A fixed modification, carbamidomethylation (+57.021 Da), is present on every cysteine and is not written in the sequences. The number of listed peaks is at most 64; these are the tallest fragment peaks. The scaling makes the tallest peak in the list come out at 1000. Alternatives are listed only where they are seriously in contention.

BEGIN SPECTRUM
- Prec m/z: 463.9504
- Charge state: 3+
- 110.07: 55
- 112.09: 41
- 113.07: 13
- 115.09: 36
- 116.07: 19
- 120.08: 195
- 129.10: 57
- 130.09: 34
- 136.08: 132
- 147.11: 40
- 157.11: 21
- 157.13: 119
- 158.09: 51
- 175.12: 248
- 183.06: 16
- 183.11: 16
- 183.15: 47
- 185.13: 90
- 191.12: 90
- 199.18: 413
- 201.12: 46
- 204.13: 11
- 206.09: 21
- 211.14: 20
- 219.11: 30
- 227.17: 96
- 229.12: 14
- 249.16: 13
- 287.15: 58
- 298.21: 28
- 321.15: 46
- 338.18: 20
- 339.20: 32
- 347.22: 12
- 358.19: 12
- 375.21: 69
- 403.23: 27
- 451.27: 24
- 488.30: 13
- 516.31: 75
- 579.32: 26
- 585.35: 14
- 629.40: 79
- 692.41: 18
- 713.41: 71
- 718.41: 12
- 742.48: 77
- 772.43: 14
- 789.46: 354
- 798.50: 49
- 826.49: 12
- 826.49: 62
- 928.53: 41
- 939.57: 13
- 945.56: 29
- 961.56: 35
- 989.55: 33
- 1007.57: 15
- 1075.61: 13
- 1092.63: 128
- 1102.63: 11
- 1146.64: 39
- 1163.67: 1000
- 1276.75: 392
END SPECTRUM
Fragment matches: 175.12 = y1 | 338.18 = y2 | 579.32 = y4 | 692.41 = y5 | 789.46 = y6 | 945.56 = y7 | 1092.63 = y8 | 1163.67 = y9 | 1276.75 = y10 | 227.17 = b2 | 298.21 = b3 | 939.57 = b8 | 157.11 = y1-H2O | 158.09 = y1-NH3 | 321.15 = y2-NH3 | 772.43 = y6-NH3 | 928.53 = y7-NH3 | 1146.64 = y9-NH3 | 199.18 = a2 | 157.13 = internal LA-CO | 183.15 = internal PL-CO | 185.13 = internal LA | 191.12 = internal AF-CO | 211.14 = internal PL | 219.11 = internal AF | 339.20 = internal PLQ | 375.21 = internal AFR | 488.30 = internal LAFR | 112.09 = imm. R-NH3 | 120.08 = imm. F | 136.08 = imm. Y
Proposed peptides:
- LLAFRPLQLYR (99%)
PTMs: none; Elemental formula: C67H108N18O14; Calculated mass: 1388.8292 Da; Share of listed intensity explained: 78%; Measured neutral mass: 1388.829 Da; Order not shown by the fragments: none

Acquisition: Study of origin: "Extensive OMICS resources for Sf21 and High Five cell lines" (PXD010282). Species in the dataset: Spodoptera frugiperda and Trichoplusia ni. Experimental condition: strain: Sf21; material: cells; extract: tryptic peptides, high pH reversed-phase prefractionated; method: MaxQuant Andromeda peak list, HCD FTMS. Enzyme: trypsin. The peak lists were processed by MaxQuant, which moves fragments of known charge to their 1+ m/z.